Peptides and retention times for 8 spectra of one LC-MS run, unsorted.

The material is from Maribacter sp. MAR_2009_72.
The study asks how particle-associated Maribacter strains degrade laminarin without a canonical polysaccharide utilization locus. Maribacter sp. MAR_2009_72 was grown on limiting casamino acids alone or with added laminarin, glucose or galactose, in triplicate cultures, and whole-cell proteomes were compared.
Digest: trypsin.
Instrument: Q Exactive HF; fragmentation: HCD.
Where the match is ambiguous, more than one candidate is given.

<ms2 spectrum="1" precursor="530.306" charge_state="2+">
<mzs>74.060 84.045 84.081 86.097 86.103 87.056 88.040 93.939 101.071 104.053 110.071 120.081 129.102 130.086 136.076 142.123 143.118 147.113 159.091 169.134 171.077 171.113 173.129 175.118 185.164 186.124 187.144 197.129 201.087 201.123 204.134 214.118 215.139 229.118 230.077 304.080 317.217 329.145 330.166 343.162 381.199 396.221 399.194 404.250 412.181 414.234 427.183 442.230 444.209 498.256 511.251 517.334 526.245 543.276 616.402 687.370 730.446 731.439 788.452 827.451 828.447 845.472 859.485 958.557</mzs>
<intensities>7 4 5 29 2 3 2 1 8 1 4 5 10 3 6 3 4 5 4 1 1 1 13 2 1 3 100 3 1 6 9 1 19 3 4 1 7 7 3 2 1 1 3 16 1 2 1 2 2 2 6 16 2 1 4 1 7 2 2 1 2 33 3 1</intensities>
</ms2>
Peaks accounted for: [(74.060, "a1"), (84.081, "K-NH3 immonium"), (86.097, "L/I immonium"), (87.056, "N immonium"), (129.102, "y1-H2O"), (130.086, "y1-NH3"), (143.118, "internal LG-CO"), (147.113, "y1"), (171.113, "internal LG"), (173.129, "internal LS-CO"), (186.124, "y2-H2O"), (187.144, "a2"), (197.129, "b2-H2O"), (201.123, "internal LS"), (204.134, "y2"), (214.118, "internal NV"), (215.139, "b2"), (229.118, "internal LN(+0.98)"), (230.077, "internal N(+0.98)N"), (317.217, "y3"), (329.145, "internal N(+0.98)NV"), (330.166, "b3"), (343.162, "internal LN(+0.98)N"), (404.250, "y4"), (414.234, "y8-H2O 2+"), (427.183, "b4-NH3"), (442.230, "internal LN(+0.98)NV"), (444.209, "b4"), (517.334, "y5"), (526.245, "b5-NH3"), (543.276, "b5"), (616.402, "y6"), (730.446, "y7"), (828.447, "y8-NH3"), (845.472, "y8"), (958.557, "y9")]
Sequence: TLN(+0.98)NVLSLGK
Estimated probability: 99%
RT: 53.4 min

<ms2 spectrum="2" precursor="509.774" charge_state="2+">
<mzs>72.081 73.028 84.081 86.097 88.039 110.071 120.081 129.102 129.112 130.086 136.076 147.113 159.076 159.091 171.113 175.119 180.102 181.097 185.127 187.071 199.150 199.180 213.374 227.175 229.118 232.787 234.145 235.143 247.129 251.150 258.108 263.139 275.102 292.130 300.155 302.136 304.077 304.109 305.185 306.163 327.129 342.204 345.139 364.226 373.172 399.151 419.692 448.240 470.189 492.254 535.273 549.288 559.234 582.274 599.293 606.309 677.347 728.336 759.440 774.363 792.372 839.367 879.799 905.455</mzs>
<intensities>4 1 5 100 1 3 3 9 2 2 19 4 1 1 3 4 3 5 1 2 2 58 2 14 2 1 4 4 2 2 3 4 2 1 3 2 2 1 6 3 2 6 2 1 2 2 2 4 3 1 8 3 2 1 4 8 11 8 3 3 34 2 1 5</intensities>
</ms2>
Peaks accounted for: [(84.081, "K-NH3 immonium"), (86.097, "L/I immonium"), (88.039, "D immonium"), (129.102, "y1-H2O"), (130.086, "y1-NH3"), (147.113, "y1"), (159.076, "internal AS"), (187.071, "internal DA"), (199.180, "a2"), (227.175, "b2"), (229.118, "internal LD"), (234.145, "y2"), (258.108, "internal DAA"), (300.155, "internal LDA"), (302.136, "internal ASE(+14.02)"), (305.185, "y3"), (342.204, "b3"), (345.139, "internal DAAS"), (373.172, "internal AASE(+14.02)"), (448.240, "y4"), (535.273, "y5"), (606.309, "y6"), (677.347, "y7"), (774.363, "y8-H2O"), (792.372, "y8"), (905.455, "y9")]
Sequence: LLDAASE(+14.02)ASK
Estimated probability: 90%
RT: 32.6 min

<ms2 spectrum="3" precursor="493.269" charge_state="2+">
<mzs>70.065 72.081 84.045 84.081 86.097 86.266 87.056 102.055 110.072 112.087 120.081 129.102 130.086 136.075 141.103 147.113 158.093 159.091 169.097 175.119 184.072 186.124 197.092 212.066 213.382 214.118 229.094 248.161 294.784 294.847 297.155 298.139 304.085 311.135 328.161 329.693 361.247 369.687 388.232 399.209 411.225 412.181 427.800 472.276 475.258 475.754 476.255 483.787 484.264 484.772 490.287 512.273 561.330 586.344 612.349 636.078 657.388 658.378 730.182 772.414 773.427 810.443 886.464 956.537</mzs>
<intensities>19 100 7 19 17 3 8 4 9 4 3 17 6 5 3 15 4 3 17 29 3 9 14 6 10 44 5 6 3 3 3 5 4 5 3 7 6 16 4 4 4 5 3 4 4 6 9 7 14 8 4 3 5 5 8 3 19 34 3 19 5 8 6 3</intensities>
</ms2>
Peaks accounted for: [(70.065, "P immonium"), (72.081, "V immonium"), (84.081, "K-NH3 immonium"), (86.097, "L/I immonium"), (87.056, "N immonium"), (129.102, "y1-H2O"), (130.086, "y1-NH3"), (141.103, "internal PA-CO"), (147.113, "y1"), (169.097, "internal PA"), (186.124, "a2"), (197.092, "b2-NH3"), (214.118, "b2"), (229.094, "internal NN"), (248.161, "y2"), (298.139, "internal PAQ(+0.98)"), (311.135, "b3-NH3"), (328.161, "b3"), (329.693, "y6 2+"), (361.247, "y3"), (411.225, "internal PAQ(+0.98)L"), (412.181, "internal NPAQ(+0.98)"), (472.276, "y4-H2O"), (484.264, "precursor-H2O 2+"), (490.287, "y4"), (512.273, "internal PAQ(+0.98)LT"), (561.330, "y5"), (658.378, "y6"), (772.414, "y7"), (886.464, "y8")]
Sequence: VNNPAQ(+0.98)LTK
Estimated probability: 99%
RT: 23.7 min

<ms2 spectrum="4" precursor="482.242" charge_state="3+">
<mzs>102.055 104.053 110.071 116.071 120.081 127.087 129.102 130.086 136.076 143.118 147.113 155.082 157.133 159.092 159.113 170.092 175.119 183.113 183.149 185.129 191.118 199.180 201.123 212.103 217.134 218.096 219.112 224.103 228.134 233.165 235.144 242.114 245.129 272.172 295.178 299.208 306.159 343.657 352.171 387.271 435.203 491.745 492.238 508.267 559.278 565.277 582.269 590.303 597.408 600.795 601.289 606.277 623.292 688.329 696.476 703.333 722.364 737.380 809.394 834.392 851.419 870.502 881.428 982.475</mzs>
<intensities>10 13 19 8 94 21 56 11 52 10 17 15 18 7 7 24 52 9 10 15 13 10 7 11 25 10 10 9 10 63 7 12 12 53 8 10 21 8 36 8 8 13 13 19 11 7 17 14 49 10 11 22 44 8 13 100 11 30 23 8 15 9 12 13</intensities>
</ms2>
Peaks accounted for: [(102.055, "E immonium"), (104.053, "M immonium"), (120.081, "F immonium"), (175.119, "y1"), (217.134, "a2"), (245.129, "b2"), (306.159, "y2"), (435.203, "y3"), (491.745, "y8 2+"), (565.277, "y9 2+"), (582.269, "y4"), (600.795, "y10 2+"), (881.428, "y7"), (982.475, "y8")]
Sequence: PFAFTGNKFEMR
Estimated probability: 99%
RT: 50.4 min

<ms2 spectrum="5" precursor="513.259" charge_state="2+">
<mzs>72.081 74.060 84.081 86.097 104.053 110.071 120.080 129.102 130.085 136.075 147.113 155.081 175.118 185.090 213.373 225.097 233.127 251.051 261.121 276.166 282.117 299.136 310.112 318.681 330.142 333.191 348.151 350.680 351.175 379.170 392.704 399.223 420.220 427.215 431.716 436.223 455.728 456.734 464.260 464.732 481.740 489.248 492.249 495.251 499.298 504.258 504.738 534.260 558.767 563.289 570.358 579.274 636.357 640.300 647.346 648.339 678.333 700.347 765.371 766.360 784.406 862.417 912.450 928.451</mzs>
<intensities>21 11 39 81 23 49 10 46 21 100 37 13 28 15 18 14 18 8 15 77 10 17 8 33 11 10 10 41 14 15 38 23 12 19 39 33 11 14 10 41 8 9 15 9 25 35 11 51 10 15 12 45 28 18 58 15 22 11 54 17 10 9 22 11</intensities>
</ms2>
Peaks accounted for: [(74.060, "T immonium"), (86.097, "L/I immonium"), (110.071, "H immonium"), (155.081, "b2"), (175.118, "y1"), (276.166, "y2"), (282.117, "internal GSH"), (333.191, "y3"), (351.175, "a4"), (379.170, "b4"), (392.704, "y7 2+"), (420.220, "y4"), (427.215, "y8-H2O 2+"), (436.223, "y8 2+"), (455.728, "y9-H2O 2+"), (464.260, "a5"), (464.732, "y9 2+"), (492.249, "b5"), (504.258, "precursor-H2O 2+"), (504.738, "precursor-NH3 2+"), (534.260, "y5"), (647.346, "y6"), (784.406, "y7"), (928.451, "y9")]
Sequence: PGSHLNSGTR
Estimated probability: 99%
RT: 26.0 min

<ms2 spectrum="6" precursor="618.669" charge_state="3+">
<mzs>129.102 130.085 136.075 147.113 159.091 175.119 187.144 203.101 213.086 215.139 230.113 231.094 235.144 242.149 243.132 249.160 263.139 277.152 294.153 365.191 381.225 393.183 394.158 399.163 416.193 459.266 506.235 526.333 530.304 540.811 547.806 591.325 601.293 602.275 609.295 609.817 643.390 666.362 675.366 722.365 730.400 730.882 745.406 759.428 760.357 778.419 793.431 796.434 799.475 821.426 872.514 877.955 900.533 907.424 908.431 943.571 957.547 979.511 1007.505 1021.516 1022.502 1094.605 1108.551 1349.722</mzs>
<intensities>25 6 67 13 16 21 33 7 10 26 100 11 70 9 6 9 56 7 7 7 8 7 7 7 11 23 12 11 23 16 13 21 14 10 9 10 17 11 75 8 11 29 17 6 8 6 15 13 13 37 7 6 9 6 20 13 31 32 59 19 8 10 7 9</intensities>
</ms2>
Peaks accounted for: [(136.075, "Y immonium"), (175.119, "y1"), (215.139, "internal IQ(+0.98)-CO"), (235.144, "a2"), (242.149, "internal IAG"), (243.132, "internal IQ(+0.98)"), (249.160, "internal YI-CO"), (263.139, "b2"), (277.152, "internal YI"), (459.266, "y5"), (530.304, "y6"), (547.806, "y12 2+"), (591.325, "y13 2+"), (643.390, "y7"), (666.362, "y15-H2O 2+"), (675.366, "y15 2+"), (730.882, "y16-H2O 2+"), (796.434, "y17 2+"), (799.475, "y9"), (877.955, "y18 2+"), (900.533, "y10"), (957.547, "y11"), (1094.605, "y12"), (1349.722, "y15")]
Sequence: VYIQ(+0.98)PASHGTGVIAGGAVR
Estimated probability: 90%
RT: 36.5 min

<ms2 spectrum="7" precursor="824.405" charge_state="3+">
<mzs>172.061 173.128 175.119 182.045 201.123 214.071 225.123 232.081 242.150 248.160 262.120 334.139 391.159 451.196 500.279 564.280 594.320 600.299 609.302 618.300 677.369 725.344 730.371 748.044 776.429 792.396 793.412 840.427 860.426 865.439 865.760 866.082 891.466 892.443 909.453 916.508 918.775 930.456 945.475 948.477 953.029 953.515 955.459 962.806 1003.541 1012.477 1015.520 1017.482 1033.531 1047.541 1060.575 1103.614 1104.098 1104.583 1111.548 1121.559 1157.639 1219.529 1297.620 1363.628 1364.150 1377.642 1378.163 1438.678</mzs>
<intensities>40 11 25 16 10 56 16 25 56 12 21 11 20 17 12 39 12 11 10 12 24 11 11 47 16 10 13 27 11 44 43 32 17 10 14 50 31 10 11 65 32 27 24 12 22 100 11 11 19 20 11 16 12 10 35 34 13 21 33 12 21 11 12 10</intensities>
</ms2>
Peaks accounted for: [(175.119, "y1"), (225.123, "b2-NH3"), (242.150, "b2"), (451.196, "y3"), (500.279, "y4-CH4SO"), (564.280, "y4"), (600.299, "b11-H2O 2+"), (609.302, "b11 2+"), (677.369, "y5"), (730.371, "b13 2+"), (776.429, "y6-CH4SO"), (840.427, "y6"), (945.475, "b17-H2O 2+"), (948.477, "y8-CH4SO"), (955.459, "y7"), (1012.477, "y8"), (1015.520, "b9-H2O"), (1033.531, "b9"), (1047.541, "y9-CH4SO"), (1111.548, "y9"), (1438.678, "y12")]
Sequence: IQLNDKFSSPSE(+14.02)VGDYILM(+15.99)ER
Estimated probability: 85%
Runners-up: something unlisted (15%)
RT: 63.6 min

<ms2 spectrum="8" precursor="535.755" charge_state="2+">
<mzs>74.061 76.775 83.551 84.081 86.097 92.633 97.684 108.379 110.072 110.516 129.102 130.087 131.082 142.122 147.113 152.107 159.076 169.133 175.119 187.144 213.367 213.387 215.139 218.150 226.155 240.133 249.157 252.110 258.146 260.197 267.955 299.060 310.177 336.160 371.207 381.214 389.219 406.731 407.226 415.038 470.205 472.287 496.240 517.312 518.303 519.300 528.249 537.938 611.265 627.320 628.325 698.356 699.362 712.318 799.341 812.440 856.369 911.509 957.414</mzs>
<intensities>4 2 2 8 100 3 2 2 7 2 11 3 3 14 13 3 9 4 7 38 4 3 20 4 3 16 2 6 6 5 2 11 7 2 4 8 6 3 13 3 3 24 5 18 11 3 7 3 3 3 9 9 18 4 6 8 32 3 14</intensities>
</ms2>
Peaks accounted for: [(74.061, "T immonium"), (84.081, "K-NH3 immonium"), (86.097, "L/I immonium"), (129.102, "y1-H2O"), (130.087, "y1-NH3"), (131.082, "internal TG-CO"), (147.113, "y1"), (159.076, "internal TG"), (187.144, "a2"), (215.139, "b2"), (218.150, "y2"), (381.214, "y3"), (470.205, "y9-H2O 2+"), (496.240, "y4"), (611.265, "y5"), (712.318, "y6"), (799.341, "y7"), (856.369, "y8"), (957.414, "y9")]
Sequence: ITGSTN(+0.98)DYAK
Estimated probability: 99%
RT: 19.8 min